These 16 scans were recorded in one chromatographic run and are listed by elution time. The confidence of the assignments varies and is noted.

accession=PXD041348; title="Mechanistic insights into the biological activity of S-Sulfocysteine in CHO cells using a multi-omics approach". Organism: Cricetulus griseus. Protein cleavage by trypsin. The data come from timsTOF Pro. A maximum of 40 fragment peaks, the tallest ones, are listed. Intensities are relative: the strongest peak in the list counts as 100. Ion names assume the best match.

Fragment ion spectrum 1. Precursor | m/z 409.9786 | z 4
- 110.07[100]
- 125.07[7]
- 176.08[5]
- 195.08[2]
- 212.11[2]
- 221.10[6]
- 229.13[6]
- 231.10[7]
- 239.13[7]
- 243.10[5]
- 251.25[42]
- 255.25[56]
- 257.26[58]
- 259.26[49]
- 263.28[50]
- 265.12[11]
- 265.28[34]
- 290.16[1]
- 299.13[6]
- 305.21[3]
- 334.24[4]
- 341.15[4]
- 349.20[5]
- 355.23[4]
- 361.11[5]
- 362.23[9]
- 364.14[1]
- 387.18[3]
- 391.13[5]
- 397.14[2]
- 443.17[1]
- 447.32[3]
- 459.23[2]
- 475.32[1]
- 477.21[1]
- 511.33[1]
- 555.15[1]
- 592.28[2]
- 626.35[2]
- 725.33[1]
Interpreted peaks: nothing assigned
Plausible peptides: unknown

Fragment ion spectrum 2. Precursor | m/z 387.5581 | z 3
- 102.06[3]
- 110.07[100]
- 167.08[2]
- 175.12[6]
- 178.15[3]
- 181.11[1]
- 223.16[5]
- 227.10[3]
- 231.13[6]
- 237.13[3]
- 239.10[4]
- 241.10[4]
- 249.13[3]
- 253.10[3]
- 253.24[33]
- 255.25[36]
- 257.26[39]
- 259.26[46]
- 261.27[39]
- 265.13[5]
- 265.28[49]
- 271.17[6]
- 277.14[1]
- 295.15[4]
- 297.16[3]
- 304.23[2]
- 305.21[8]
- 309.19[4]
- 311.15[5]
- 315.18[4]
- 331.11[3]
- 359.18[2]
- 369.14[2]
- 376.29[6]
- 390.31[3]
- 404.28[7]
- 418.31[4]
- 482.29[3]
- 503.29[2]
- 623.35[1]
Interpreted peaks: nothing assigned
Plausible peptides: unidentified

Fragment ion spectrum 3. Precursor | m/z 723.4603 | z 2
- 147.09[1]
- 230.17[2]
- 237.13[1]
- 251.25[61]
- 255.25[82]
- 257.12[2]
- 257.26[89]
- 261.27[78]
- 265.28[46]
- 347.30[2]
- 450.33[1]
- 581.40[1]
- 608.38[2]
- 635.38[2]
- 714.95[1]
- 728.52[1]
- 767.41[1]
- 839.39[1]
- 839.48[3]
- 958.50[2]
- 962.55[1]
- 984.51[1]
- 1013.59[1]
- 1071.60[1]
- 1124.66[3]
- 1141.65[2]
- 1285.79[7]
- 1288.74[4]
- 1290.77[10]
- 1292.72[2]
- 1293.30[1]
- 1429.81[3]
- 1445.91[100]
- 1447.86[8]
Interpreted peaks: nothing assigned
Plausible peptides: unknown

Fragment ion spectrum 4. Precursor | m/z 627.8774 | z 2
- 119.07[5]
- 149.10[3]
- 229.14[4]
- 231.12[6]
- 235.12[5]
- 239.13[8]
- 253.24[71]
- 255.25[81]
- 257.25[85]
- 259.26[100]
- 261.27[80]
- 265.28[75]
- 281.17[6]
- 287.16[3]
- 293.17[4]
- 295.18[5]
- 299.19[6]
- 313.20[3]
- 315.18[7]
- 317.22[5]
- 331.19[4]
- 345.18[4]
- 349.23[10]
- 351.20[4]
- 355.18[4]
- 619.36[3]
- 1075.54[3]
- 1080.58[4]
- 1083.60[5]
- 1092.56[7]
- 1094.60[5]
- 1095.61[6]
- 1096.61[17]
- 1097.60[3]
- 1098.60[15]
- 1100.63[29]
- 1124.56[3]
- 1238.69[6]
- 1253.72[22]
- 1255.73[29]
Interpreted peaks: nothing assigned
Plausible peptides: unidentified

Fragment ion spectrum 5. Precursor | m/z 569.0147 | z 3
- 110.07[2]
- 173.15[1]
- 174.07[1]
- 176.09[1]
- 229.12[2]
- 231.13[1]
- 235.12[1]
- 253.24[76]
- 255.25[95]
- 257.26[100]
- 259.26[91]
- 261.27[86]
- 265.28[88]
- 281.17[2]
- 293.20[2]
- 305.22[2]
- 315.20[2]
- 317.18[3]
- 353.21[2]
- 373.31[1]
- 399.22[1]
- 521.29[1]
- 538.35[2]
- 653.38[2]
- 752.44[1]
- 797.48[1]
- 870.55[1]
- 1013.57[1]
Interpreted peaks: 538.35 y2 +SK[+304.2071], 653.38 y3 +D, 752.44 y4 +V, 521.29 b2 +[+304.2071]-TD
Plausible peptides: {"[+304.2071]-TDK[+304.2071]VDSK[+304.2071]": "85%", "other": "15%"}
Explained intensity: 1%; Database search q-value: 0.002; Order not shown by the fragments: T1-D2, S6-K7

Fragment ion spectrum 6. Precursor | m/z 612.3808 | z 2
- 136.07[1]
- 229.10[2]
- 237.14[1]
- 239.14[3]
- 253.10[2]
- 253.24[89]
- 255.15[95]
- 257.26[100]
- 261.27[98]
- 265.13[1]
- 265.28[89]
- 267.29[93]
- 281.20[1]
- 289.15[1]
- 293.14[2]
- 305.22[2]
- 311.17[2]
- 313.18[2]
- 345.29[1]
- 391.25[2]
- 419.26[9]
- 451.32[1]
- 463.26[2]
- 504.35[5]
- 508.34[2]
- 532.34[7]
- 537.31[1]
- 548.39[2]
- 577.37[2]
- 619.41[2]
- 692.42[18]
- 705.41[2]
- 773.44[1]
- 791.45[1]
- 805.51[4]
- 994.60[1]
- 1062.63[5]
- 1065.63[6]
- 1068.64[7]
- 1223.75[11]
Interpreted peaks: 451.32 y1 +K[+304.2071], 508.34 y2 +G, 692.42 y4 +PS, 532.34 b3 +[+304.2071]-GAV, 773.44 b6 +PSG, 504.35 a3, 1223.75 parent, 305.22 tag ion
Plausible peptides: {"[+304.2071]-GAVPSGK[+304.2071]": "35%", "other": "65%"}

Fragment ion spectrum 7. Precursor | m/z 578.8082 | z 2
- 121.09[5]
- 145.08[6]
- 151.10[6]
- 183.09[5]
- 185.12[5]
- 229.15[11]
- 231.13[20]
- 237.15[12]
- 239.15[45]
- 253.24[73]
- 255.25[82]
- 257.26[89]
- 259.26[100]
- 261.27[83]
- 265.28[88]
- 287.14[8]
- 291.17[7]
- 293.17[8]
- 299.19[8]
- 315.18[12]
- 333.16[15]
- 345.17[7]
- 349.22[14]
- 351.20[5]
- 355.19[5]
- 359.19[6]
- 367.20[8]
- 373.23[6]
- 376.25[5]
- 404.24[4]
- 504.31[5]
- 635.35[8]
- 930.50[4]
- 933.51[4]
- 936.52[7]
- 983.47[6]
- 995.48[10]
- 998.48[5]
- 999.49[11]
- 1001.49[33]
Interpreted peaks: nothing assigned
Plausible peptides: unassigned

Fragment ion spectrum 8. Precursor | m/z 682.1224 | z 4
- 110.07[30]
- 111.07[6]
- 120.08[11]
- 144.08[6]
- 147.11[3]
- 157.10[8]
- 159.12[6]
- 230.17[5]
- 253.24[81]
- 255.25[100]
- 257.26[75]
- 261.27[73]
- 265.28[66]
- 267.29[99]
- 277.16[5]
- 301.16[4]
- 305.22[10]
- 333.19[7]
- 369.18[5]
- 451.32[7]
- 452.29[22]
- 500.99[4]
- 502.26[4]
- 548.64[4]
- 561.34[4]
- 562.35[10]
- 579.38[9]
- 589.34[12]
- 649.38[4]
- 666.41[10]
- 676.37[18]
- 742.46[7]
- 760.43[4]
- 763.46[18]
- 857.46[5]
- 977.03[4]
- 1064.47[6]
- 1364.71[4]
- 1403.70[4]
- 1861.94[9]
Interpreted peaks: 451.32 y1 +K[+304.2071], 579.38 y2 +Q, 666.41 y3 +S, 763.46 y4 +P, 977.03 y12++, 452.29 b1 +[+304.2071]-F, 589.34 b2 +H, 676.37 b3 +S, 1861.94 b11, 562.35 y2-NH3, 649.38 y3-NH3, 561.34 a2, 110.07 immonium H, 120.08 immonium F
Plausible peptides: {"[+304.2071]-FHSPPDK[+304.2071]DEAETPSQK[+304.2071]": "99%"}
Explained intensity: 22%; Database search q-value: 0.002; Order not shown by the fragments: P5-E11

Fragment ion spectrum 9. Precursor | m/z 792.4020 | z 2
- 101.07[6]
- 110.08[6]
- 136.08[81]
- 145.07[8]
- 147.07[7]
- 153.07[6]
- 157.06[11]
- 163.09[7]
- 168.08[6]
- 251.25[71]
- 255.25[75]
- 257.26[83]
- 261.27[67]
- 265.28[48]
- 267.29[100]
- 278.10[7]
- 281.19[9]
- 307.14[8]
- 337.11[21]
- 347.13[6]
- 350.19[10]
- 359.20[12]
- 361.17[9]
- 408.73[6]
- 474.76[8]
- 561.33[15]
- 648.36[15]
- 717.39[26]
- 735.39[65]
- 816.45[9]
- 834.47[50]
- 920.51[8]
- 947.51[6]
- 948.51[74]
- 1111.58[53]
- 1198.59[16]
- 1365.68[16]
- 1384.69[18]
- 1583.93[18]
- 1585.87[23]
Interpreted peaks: nothing assigned
Plausible peptides: none found

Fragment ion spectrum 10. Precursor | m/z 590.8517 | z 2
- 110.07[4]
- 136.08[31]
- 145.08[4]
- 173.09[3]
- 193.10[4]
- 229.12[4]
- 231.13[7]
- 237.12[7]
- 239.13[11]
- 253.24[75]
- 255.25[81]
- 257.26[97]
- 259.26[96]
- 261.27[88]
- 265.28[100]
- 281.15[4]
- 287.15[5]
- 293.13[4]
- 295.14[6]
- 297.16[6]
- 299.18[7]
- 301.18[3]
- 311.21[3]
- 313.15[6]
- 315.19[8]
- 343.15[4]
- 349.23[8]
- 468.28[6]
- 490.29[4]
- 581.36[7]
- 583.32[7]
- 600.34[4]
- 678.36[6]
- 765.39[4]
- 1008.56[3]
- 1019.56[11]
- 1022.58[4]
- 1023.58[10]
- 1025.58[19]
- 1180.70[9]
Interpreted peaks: nothing assigned
Plausible peptides: unidentified

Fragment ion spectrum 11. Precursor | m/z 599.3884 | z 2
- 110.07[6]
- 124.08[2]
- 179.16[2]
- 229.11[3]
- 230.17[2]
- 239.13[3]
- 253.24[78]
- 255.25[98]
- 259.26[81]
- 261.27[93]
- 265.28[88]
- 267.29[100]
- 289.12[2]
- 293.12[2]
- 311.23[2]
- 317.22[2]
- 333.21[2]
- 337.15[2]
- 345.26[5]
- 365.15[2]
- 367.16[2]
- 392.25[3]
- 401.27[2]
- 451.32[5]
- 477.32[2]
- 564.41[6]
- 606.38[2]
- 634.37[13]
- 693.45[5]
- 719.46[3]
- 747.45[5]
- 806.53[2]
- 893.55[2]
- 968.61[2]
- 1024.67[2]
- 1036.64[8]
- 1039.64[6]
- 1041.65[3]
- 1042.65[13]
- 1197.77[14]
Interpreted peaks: nothing assigned
Plausible peptides: unknown

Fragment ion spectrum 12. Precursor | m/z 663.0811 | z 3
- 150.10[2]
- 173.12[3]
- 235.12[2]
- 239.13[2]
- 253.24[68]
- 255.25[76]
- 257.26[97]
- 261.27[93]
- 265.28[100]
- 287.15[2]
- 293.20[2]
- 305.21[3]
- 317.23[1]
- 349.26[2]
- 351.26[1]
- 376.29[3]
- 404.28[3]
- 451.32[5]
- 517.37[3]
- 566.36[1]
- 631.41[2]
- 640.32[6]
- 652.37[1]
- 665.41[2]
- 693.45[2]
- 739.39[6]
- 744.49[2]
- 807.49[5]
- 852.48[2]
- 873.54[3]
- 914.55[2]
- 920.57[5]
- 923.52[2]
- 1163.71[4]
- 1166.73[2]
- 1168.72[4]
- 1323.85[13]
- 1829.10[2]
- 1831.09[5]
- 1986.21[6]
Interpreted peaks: 451.32 y1 +K[+304.2071], 566.36 y2 +D, 665.41 y3 +V, 305.21 tag ion
Plausible peptides: {"[+304.2071]-LTK[+304.2071]EEIVDK[+304.2071]": "25%", "other": "75%"}

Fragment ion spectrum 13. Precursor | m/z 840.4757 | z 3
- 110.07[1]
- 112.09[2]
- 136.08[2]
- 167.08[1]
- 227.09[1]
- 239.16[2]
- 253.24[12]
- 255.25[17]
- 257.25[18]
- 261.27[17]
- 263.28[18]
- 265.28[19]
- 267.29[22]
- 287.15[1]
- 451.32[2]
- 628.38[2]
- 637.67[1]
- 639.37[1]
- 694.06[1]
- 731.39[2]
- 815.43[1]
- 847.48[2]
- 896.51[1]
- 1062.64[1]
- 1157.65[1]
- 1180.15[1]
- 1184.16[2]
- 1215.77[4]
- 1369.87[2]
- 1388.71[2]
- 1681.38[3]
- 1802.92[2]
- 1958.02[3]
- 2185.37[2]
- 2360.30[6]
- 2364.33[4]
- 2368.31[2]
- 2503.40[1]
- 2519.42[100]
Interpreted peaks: nothing assigned
Plausible peptides: none found

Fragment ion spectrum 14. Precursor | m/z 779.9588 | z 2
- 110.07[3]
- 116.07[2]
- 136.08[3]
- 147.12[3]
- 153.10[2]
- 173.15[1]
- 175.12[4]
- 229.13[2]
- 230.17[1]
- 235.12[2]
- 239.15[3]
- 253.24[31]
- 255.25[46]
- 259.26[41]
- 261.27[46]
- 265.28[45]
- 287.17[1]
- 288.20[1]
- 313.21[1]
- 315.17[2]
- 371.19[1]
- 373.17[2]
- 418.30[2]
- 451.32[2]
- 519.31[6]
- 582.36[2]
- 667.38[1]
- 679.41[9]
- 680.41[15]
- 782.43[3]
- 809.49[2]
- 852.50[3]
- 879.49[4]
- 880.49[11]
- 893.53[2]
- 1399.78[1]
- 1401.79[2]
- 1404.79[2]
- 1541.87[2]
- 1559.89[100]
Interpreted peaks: nothing assigned
Plausible peptides: unassigned

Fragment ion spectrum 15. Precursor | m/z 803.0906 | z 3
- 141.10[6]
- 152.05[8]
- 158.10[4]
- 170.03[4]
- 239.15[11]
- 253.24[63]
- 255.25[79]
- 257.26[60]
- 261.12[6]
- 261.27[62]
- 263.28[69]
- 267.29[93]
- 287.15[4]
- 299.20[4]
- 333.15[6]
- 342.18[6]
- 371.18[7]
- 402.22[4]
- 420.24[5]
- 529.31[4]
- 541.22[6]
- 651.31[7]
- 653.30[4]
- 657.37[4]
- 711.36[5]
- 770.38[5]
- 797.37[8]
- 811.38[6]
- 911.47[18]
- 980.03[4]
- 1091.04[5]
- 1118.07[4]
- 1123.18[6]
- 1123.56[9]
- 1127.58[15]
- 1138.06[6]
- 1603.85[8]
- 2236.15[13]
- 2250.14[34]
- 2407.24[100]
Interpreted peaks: nothing assigned
Plausible peptides: unknown

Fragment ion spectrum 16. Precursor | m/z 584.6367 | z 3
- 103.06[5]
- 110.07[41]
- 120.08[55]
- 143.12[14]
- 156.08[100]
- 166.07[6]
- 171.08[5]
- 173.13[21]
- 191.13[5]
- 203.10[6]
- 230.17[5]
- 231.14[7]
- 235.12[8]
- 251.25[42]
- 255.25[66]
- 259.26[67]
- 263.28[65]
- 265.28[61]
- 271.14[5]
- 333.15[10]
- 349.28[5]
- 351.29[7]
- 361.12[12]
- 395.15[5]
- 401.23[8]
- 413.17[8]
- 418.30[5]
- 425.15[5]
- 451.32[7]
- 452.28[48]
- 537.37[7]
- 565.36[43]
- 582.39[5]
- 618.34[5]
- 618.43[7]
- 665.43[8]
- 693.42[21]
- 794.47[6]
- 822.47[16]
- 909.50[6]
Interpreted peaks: nothing assigned
Plausible peptides: unassigned